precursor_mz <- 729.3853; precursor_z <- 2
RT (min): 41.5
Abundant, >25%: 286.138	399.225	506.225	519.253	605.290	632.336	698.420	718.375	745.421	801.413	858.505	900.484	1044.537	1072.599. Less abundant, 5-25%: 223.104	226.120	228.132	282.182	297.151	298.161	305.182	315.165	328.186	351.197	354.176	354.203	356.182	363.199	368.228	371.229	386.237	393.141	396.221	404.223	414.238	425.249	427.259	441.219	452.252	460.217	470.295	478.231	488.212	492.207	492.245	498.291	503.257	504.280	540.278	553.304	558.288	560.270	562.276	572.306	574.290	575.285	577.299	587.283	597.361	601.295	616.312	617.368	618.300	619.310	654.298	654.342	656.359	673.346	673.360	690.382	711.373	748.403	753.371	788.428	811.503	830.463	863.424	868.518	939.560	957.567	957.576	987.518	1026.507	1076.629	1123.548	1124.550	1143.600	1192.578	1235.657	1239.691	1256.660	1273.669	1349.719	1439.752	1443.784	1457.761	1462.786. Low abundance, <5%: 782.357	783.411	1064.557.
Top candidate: AGVSVGSVFTTFASK - 0.99
Elemental formula: C66H104N16O21; Matched intensity: 24%; Backbone bonds with an ion: 10 of 14; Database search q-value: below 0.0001; Neutral mass: 1456.756 Da; Stretches of unproven order: A1-V3, A13-K15
Matched peaks:
mz,ion
305.182,y3
452.252,y4
553.304,y5
654.342,y6
801.413,y7
900.484,y8
987.518,y9
1044.537,y10
1143.600,y11
572.306,y11 2+
228.132,b3
315.165,b4
414.238,b5
558.288,b7
783.411,y7-H2O
656.359,y13-H2O 2+
297.151,b4-H2O
396.221,b5-H2O
540.278,b7-H2O
386.237,a5
1457.761,precursor

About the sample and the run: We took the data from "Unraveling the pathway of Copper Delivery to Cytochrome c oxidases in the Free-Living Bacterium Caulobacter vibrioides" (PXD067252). Sample source (organism): Caulobacter vibrioides NA1000. Enzyme used for proteolysis: trypsin. Spectrometer: timsTOF Pro.